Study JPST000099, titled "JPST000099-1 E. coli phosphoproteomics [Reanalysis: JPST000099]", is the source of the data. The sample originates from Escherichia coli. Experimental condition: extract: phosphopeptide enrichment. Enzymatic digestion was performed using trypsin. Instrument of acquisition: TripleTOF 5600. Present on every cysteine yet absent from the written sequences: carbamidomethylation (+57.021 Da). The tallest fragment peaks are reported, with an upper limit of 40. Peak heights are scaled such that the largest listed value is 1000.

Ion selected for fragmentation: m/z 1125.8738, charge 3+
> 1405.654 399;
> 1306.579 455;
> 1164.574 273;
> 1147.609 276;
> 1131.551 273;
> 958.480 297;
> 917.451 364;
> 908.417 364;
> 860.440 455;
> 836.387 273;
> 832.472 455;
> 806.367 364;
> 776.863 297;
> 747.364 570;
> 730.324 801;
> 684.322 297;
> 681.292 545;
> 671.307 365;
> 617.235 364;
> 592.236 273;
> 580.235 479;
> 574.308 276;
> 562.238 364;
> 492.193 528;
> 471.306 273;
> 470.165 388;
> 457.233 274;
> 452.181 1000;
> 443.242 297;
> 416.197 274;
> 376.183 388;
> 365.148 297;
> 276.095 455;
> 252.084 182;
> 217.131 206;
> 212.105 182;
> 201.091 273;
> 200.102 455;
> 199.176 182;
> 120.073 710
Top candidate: SGMNPFLLDSEDVFIDLLTDSGTGAVTQSM[+15.9949]QA
Certainty: probable
Formula: C144H227N35O54S2
Error: +13.7 ppm
Bond coverage: 9 of 31
Protein match: Tryptophanase (tnaA, Q8XB34)
Position in protein: 34-65
Measured neutral mass: 3374.600 Da
Peptide ends: one end was not made by the enzyme
Order not shown by the fragments: S1-L7, D9-D12, F14-T23, G24-V26, M30-A32
Matched peaks: 201.091 y2-NH3, 212.105 int. NP, 365.148 y3, 452.181 y4, 470.165 b5-NH3, 562.238 y5-H2O, 580.235 y5, 617.235 b6-NH3, 681.292 y6, 730.324 b7-NH3, 747.364 b7, 860.440 b8, 908.417 y9, 1306.579 b12, 1405.654 b13